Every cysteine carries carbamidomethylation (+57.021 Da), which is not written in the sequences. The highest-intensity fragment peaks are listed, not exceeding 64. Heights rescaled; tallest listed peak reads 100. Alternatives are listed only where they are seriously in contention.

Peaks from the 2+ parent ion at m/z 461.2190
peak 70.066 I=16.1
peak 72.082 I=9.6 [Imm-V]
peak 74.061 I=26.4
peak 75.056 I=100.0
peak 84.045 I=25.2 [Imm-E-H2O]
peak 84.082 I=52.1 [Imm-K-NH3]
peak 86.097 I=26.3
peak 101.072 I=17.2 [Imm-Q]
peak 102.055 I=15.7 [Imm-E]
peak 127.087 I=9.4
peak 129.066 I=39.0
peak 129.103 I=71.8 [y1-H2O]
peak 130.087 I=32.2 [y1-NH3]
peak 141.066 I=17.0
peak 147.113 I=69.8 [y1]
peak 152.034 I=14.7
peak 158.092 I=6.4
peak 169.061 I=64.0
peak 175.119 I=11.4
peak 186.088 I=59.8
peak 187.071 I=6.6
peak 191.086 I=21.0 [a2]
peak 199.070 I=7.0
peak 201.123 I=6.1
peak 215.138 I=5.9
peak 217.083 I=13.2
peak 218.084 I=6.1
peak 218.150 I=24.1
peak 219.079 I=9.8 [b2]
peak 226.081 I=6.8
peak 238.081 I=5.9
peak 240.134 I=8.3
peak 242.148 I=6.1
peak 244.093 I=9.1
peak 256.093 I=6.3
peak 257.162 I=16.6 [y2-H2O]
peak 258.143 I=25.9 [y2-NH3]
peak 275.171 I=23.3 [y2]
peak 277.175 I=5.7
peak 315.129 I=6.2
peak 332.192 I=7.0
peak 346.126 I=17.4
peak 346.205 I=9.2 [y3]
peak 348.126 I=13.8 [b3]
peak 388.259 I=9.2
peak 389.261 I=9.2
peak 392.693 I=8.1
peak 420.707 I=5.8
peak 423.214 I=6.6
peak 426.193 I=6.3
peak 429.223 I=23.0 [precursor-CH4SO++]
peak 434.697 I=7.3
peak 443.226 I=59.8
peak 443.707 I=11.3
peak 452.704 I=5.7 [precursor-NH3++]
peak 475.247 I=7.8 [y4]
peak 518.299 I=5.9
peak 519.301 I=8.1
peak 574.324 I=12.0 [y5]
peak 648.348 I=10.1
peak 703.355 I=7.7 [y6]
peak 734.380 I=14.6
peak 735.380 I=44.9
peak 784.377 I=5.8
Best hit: M[+15.9949]AEVEAQK 99%
PTMs: oxidation on M1
Elemental formula: C37H64N10O15S
Theoretical neutral mass: 920.4273 Da
Error: -4.2 ppm
Matched intensity: 38%
Bonds covered: 6 of 7
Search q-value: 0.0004
Source protein: Targeting protein for Xklp2 (TPX2, Q9ULW0)
Species: Homo sapiens

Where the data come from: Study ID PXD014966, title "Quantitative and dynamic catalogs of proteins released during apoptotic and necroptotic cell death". Sample from Homo sapiens. Conditions of this sample: time: 1 h; method: label-free. The enzyme used for digestion was trypsin. Fragmentation | HCD.